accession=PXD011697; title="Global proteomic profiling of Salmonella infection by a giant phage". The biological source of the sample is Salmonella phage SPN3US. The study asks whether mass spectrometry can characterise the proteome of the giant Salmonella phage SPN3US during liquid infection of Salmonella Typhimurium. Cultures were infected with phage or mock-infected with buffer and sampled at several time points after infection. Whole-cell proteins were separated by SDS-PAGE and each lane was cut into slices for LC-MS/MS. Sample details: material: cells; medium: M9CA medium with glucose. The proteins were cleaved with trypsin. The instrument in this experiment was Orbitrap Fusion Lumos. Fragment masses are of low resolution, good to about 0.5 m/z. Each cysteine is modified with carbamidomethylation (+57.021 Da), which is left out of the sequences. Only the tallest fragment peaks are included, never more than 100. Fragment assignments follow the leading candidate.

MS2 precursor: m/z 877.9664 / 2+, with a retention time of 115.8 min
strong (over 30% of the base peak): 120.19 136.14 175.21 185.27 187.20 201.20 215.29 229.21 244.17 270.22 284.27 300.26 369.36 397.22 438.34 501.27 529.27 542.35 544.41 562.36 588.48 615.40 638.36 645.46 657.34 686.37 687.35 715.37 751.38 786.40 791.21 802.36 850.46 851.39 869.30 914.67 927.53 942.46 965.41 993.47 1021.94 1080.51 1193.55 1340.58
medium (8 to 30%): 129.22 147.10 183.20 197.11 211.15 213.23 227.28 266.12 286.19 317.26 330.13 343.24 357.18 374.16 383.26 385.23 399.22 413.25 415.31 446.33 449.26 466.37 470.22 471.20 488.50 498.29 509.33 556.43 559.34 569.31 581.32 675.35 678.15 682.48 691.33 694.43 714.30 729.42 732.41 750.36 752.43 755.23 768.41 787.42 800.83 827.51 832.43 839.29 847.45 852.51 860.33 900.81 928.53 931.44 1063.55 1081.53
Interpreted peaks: 147.10 is y1, 317.26 is y3, 446.33 is y4, 559.34 is y5, 791.21 is y7, 993.47 is y9, 1080.51 is y10, 1193.55 is y11, 1340.58 is y12, 215.29 is b2, 415.31 is b4, 562.36 is b5, 675.35 is b6, 1063.55 is y10-NH3, 197.11 is b2-H2O, 397.22 is b4-H2O, 657.34 is b6-H2O, 187.20 is a2, 869.30 is precursor-H2O^2, 120.19 is imm. F, 1081.53 is y10+i
ID: ITSIFISSDMTIEGIK 99%
Chemical formula: C78H131N17O26S; Mass error: +0.6 ppm; Matched intensity: 24%; Protein match: Uncharacterized protein (SPN3US_0032, G5DEC5); Organism: Salmonella phage; Precursor neutral mass: 1753.918 Da